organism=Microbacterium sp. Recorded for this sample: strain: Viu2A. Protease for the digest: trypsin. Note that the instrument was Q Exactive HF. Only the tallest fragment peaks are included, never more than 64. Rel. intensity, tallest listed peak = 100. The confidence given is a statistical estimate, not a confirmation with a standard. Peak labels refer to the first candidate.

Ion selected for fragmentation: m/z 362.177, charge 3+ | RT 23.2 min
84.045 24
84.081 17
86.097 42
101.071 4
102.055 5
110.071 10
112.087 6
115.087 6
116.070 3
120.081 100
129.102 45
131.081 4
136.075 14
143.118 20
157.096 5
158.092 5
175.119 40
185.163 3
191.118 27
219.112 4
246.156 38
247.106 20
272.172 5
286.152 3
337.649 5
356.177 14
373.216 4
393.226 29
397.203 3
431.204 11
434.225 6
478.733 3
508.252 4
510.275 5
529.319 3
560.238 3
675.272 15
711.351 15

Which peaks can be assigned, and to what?
175.119 is y1 +R | 246.156 is y2 +A | 393.226 is y3 +F | 508.252 is y4 +D | 397.203 is y6^2 +RE | 478.733 is y7^2 +Y | 158.092 is y1-NH3 | 431.204 is b3-NH3 | 675.272 is b5-NH3 | 337.649 is b5-H2O^2 | 101.071 is a1 | 356.177 is p-H2O^3 | 191.118 is int. FA-CO | 219.112 is int. FA | 286.152 is int. RE | 84.045 is imm. E-H2O | 102.055 is imm. E | 112.087 is imm. R-NH3 | 120.081 is imm. F | 136.075 is imm. Y

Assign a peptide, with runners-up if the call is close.
  QYREDFAR (prob. 99%)

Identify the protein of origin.
Coproporphyrin III ferrochelatase (cpfC, A0AAJ6AQV1, Microbacterium maritypicum), residues 146 to 153 (not unique: other genes encoding it, 2).